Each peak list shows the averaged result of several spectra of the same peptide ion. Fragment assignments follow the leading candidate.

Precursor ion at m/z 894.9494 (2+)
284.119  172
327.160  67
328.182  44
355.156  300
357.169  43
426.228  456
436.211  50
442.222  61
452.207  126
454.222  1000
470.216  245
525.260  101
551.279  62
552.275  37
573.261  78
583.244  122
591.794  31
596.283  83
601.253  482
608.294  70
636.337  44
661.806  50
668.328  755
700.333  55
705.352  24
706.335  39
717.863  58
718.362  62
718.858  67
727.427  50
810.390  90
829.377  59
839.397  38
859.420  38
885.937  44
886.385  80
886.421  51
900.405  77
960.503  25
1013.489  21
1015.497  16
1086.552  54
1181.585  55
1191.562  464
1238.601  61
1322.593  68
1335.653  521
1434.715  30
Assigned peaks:
700.333	y5
829.377	y6
900.405	y7
1013.489	y8
1181.585	y10
1238.601	y11
1335.653	y12
668.328	y12^2+
1434.715	y13
717.863	y13^2+
859.420	y16^2+
284.119	b3
355.156	b4
454.222	b5
551.279	b6
608.294	b7
705.352	b8
960.503	b11
436.211	b5-H2O
327.160	a4
426.228	a5
885.937	prec-H2O^2+
886.421	prec-NH3^2+
552.275	b6 M+1
718.362	y13^2+ M+1
718.858	y13^2+ M+2
Putative peptide: APDAVPGPALAEYYAQR (almost certain, 99%)
Mods: none; Calculated mass: 1787.8842 Da; Cleavages seen: 11 of 16

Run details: The sample analysed here came from Zea mays. The fragmentation method was CID.